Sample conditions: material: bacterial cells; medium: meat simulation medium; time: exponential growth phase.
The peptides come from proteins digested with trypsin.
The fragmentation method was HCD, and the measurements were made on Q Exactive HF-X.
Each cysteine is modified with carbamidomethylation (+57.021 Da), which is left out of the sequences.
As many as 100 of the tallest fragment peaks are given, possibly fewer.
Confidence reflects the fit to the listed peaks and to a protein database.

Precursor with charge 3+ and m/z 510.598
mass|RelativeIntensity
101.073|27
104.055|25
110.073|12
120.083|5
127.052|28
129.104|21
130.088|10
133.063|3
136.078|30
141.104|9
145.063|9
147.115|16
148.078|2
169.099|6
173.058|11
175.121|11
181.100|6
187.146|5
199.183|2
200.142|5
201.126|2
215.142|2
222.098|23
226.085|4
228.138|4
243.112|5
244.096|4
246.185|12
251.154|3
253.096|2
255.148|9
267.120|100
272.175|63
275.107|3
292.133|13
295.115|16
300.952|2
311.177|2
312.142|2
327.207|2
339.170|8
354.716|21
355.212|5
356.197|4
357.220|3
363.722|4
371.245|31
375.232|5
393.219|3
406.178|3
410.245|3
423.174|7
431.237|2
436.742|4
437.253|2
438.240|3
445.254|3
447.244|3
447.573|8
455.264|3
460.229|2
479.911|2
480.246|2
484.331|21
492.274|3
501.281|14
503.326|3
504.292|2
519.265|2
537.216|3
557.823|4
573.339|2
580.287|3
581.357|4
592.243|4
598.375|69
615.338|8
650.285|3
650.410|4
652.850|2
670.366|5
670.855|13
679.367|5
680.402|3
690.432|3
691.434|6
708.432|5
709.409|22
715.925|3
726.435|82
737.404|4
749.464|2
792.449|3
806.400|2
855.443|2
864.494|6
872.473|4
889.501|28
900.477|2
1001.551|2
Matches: {"GDQDIHDVFKEVK": "90%"}
Mods: none; Elemental formula: C67H104N18O23; Backbone bonds with an ion: 10 of 12; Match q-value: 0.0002; Taxon: Carnobacterium divergens; Measured neutral mass: 1528.772 Da; Residues whose order the peaks leave open: G1-D2, V8-F9
Annotated peaks:
147.115 → y1
246.185 → y2
375.232 → y3
503.326 → y4
749.464 → y6
864.494 → y7
1001.551 → y8
501.281 → y8++
557.823 → y9++
615.338 → y10++
679.367 → y11++
173.058 → b2
129.104 → y1-H2O
130.088 → y1-NH3
357.220 → y3-H2O
492.274 → y8-H2O++
670.366 → y11-H2O++
670.855 → y11-NH3++
145.063 → a2
101.073 → immonium Q
110.073 → immonium H
120.083 → immonium F
Probable co-eluting peptide: MYQNLVPR (2+), giving y1 175.121, y2 272.175, b2 295.115, y3 371.245, b3 423.174, y4 484.331, b4 537.216, y5 598.375, y6 726.435, y7 889.501